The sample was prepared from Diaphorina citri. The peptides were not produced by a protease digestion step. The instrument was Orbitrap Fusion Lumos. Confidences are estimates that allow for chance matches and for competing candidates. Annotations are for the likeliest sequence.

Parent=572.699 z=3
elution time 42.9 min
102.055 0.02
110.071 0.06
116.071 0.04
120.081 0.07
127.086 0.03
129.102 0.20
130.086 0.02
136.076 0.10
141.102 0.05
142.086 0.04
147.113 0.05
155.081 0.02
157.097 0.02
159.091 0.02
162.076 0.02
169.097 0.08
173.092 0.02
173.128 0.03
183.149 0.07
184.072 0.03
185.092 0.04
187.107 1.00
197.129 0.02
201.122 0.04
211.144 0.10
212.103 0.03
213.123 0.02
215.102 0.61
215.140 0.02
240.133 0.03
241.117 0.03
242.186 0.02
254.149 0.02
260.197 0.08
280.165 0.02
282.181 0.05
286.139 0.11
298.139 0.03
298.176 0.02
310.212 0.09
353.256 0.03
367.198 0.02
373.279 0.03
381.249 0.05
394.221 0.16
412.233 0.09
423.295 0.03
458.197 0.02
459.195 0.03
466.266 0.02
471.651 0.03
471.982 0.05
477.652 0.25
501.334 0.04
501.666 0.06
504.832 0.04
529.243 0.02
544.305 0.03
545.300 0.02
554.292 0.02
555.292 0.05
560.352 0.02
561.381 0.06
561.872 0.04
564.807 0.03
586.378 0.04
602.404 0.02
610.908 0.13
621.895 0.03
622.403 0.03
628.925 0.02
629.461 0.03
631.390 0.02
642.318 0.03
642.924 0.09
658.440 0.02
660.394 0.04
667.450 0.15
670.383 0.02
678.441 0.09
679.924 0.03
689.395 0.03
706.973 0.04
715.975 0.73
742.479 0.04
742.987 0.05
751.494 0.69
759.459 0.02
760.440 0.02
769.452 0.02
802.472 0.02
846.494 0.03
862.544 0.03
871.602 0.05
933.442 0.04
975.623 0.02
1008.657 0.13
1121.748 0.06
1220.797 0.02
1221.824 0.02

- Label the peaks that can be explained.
  147.11 y1 +K, 260.20 y2 +I, 373.28 y3 +I, 871.60 y7, 1008.66 y8 +H, 504.83 y8 2+, 1121.75 y9 +I, 1220.80 y10 +V, 610.91 y10 2+, 667.45 y11 2+ +L, 715.98 y12 2+ +P, 477.65 y12 3+, 751.49 y13 2+ +A, 501.33 y13 3+, 215.10 b2 +DV, 286.14 b3 +A, 544.31 b10 2+, 129.10 y1-H2O, 130.09 y1-NH3, 242.19 y2-H2O, 658.44 y11-H2O 2+, 706.97 y12-H2O 2+, 742.99 y13-NH3 2+, 187.11 a2, 141.10 internal AP-CO, 169.10 internal AP, 183.15 internal PL-CO, 211.14 internal PL, 282.18 internal APL, 310.21 internal PLV, 381.25 internal VAPL, 423.30 internal PLVI, 560.35 internal PLVIH, 689.40 internal PLVIHE, 102.06 E immonium, 110.07 H immonium, 501.67 y13 3+ M+1

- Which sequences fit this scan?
  DVAPLVIHEIKKIIK
Confidence: high, 99%